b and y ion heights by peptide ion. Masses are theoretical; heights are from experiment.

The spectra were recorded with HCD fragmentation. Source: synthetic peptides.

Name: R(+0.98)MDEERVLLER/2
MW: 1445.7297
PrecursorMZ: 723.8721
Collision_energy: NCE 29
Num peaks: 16
175.119 519 y1
304.162 30 y2
393.253 160 y6²⁺
417.246 40 y3
457.775 270 y7²⁺
522.296 929 y8²⁺
530.330 100 y4
579.809 310 y9²⁺
629.398 40 y5
636.816 30 b10²⁺
645.330 999 y10²⁺
785.499 70 y6
914.542 30 y7
1143.583 30 b9
1158.611 30 y9
1272.625 250 b10

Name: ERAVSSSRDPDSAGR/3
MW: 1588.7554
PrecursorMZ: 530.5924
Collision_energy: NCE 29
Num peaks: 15
175.119 30 y1
286.151 40 b2
301.648 50 y6²⁺
390.210 400 y4
437.230 110 b8²⁺
494.744 999 b9²⁺
524.244 50 y10²⁺
567.760 230 y11²⁺
600.784 599 b11²⁺
602.289 509 y6
617.295 40 y12²⁺
652.813 230 y13²⁺
679.818 100 b13²⁺
708.329 140 b14²⁺
717.316 120 y7

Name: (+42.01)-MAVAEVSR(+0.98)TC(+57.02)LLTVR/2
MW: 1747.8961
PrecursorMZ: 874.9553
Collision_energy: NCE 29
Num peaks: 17
175.119 90 y1
245.095 569 b2
274.187 130 y2
344.164 999 b3
375.235 470 y3
415.201 709 b4
488.319 140 y4
544.244 559 b5
643.312 280 b6
730.344 80 b7
761.434 280 y6
862.482 400 y7
1019.567 240 y8
1106.599 689 y9
1205.667 260 y10
1334.710 140 y11
1405.747 130 y12

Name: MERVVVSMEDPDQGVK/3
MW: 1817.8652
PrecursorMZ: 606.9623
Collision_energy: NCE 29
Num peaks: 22
147.113 90 y1
261.090 40 b2
303.203 40 y3
308.168 70 b5²⁺
322.174 310 y6²⁺
357.702 20 b6²⁺
379.688 70 y7²⁺
401.218 40 b7²⁺
431.261 120 y4
516.260 70 b4
546.288 80 y5
615.328 310 b5
643.341 999 y6
714.397 410 b6
758.368 470 y7
801.429 549 b7
887.411 450 y8
932.469 300 b8
1018.451 80 y9
1061.512 80 b9
1105.483 170 y10
1176.539 120 b10

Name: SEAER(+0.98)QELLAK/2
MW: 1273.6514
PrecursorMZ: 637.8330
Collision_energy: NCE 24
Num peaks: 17
147.113 360 y1
217.082 999 b2
218.150 609 y2
288.119 360 b3
331.234 390 y3
417.162 280 b4
444.318 70 y4
494.277 60 y8²⁺
529.796 789 y9²⁺
573.361 200 y5
701.419 529 y6
858.504 240 y7
944.432 110 b8
987.547 280 y8
1057.516 200 b9
1058.584 669 y9
1128.553 90 b10

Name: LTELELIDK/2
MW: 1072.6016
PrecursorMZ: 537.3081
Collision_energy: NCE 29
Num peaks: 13
147.113 60 y1
215.139 460 b2
262.140 150 y2
344.182 80 b3
375.224 120 y3
457.266 20 b4
480.766 60 y8²⁺
488.308 130 y4
586.308 50 b5
617.350 200 y5
730.435 440 y6
859.477 999 y7
960.525 569 y8

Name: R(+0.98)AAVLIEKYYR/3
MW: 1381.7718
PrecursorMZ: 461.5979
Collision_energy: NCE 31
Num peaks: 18
175.119 120 y1
229.130 20 b2
251.126 10 y3²⁺
315.174 90 y4²⁺
338.182 170 y2
379.695 70 y5²⁺
399.235 20 b4
436.237 370 y6²⁺
492.779 949 y7²⁺
501.246 609 y3
542.313 569 y8²⁺
577.832 999 y9²⁺
613.351 519 y10²⁺
629.341 549 y4
758.383 879 y5
871.467 609 y6
984.551 390 y7
1083.620 40 y8

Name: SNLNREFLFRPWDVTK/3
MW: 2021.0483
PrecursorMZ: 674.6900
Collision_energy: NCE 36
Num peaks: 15
147.113 160 y1
202.082 60 b2
248.160 140 y2
347.229 50 y3
585.310 20 b5
639.341 70 b10²⁺
714.353 20 b6
745.388 30 y6
780.907 20 b12²⁺
838.421 999 b13²⁺
861.421 30 b7
887.955 60 b14²⁺
938.479 50 b15²⁺
974.505 20 b8
1121.574 20 b9

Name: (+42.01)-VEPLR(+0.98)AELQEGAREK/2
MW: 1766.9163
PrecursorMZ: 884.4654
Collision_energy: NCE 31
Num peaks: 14
147.113 50 y1
271.129 60 b2
368.182 140 b3
560.315 230 y5
644.336 50 y11²⁺
689.358 180 y6
749.405 999 y13²⁺
813.926 140 y14²⁺
817.416 310 y7
930.500 280 y8
1059.543 370 y9
1130.580 929 y10
1287.665 70 y11
1497.802 50 y13

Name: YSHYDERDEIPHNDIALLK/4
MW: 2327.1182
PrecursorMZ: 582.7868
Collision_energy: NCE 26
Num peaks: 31
147.113 100 y1
251.103 50 b2
260.197 40 y2
388.162 40 b3
444.318 20 y4
510.795 70 y9²⁺
511.951 20 y13³⁺
514.892 60 b12³⁺
552.906 40 b13³⁺
554.965 999 y14³⁺
557.402 40 y5
567.338 20 y10²⁺
591.248 100 b14³⁺
593.307 30 y15³⁺
598.236 40 b9²⁺
628.943 50 b15³⁺
631.859 10 y11²⁺
647.662 160 y16³⁺
652.622 150 b16³⁺
654.778 100 b10²⁺
666.252 330 b5
672.429 50 y6
690.317 30 b17³⁺
693.348 250 y17³⁺
703.305 40 b11²⁺
722.359 130 y18³⁺
771.834 10 b12²⁺
786.472 100 y7
978.430 70 b16²⁺
1034.972 30 b17²⁺
1308.549 10 b10

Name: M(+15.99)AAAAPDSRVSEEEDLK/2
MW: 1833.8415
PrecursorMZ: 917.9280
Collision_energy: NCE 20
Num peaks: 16
147.113 70 y1
260.197 999 y2
361.154 60 b4
375.224 90 y3
432.191 240 b5
504.266 210 y4
633.309 80 y5
644.271 350 b7
737.855 70 y13²⁺
788.333 340 b15²⁺
808.892 170 y15²⁺
844.875 390 b16²⁺
1191.585 420 y10
1202.547 110 b12
1403.665 210 y12
1575.659 599 b15

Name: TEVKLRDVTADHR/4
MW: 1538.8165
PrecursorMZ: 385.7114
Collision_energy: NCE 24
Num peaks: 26
156.593 160 y2²⁺
175.119 110 y1
214.106 60 y3²⁺
231.098 340 b2
249.625 50 y4²⁺
300.148 50 y5²⁺
312.178 679 y2
330.166 10 b3
349.683 30 y6²⁺
361.528 80 y9³⁺
404.227 220 y10³⁺
421.740 40 b7²⁺
427.205 160 y3
437.249 999 y11³⁺
455.909 10 b12³⁺
471.274 40 b8²⁺
480.264 110 y12³⁺
485.247 20 y8²⁺
498.242 140 y4
521.798 60 b9²⁺
541.789 370 y9²⁺
557.317 30 b10²⁺
599.290 80 y5
605.836 280 y10²⁺
614.830 70 b11²⁺
698.358 20 y6

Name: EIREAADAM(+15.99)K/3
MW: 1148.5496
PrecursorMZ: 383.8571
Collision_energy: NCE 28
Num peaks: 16
147.113 190 y1
183.096 10 y3²⁺
240.610 50 y4²⁺
276.128 80 y5²⁺
294.148 310 y2
365.185 549 y3
399.235 40 b3
454.219 110 y8²⁺
480.212 999 y4
510.761 50 y9²⁺
528.278 80 b4
551.249 330 y5
599.315 180 b5
622.286 10 y6
670.352 20 b6
785.379 20 b7

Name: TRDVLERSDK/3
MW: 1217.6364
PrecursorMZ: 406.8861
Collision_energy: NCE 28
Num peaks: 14
147.113 190 y1
253.140 40 y4²⁺
373.183 310 b3
423.738 100 y7²⁺
435.743 80 b7²⁺
472.251 390 b4
479.259 30 b8²⁺
481.251 40 y8²⁺
505.273 30 y4
536.773 999 b9²⁺
585.336 70 b5
634.315 120 y5
714.378 70 b6
747.400 30 y6